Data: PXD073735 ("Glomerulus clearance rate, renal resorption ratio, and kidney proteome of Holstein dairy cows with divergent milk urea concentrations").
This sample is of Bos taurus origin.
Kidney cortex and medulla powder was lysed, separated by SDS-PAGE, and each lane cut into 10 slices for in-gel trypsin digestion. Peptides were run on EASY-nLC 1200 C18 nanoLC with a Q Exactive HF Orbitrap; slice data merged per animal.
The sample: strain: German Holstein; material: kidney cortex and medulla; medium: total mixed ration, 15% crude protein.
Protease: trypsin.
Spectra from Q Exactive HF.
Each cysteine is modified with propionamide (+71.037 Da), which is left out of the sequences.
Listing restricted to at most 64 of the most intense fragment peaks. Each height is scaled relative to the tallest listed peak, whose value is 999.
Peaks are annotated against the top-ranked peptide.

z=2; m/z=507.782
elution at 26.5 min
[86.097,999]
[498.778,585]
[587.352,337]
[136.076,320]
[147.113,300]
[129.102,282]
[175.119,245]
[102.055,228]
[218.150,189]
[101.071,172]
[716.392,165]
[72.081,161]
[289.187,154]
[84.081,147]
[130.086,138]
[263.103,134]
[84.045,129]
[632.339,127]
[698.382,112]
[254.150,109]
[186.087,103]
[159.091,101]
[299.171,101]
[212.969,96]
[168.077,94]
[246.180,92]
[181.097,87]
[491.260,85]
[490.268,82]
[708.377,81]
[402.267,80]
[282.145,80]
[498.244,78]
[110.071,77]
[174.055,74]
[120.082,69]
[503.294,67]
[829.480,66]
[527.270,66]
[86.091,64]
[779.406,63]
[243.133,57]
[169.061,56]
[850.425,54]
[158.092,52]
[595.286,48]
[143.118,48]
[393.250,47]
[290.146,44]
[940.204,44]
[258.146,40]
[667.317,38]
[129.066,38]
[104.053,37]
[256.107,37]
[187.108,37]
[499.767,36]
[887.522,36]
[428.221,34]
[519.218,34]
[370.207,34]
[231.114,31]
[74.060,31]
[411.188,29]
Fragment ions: y1 +K = 147.113 | y2 +A = 218.150 | y3 +A = 289.187 | y4 +L = 402.267 | y6 +GQ = 587.352 | y7 +E = 716.392 | y8 +L = 829.480 | b2 +QG = 186.087 | b3 +L = 299.171 | y1-H2O = 129.102 | y1-NH3 = 130.086 | y7-H2O = 698.382 | b2-H2O = 168.077 | b2-NH3 = 169.061 | b3-NH3 = 282.145 | b4-NH3 = 411.188 | b6-H2O = 595.286 | b8-H2O = 779.406 | a1 = 101.071 | a2 = 158.092 | p-H2O^2 = 498.778 | internal LE = 243.133 | internal GQLA = 370.207 | Imm-E-H2O = 84.045 | Imm-K-NH3 = 84.081 | Imm-L/I = 86.097 | Imm-E = 102.055
Proposed peptides:
* QGLEGQLAAK (confidence 0.99)
PTMs: none | Species: Bos taurus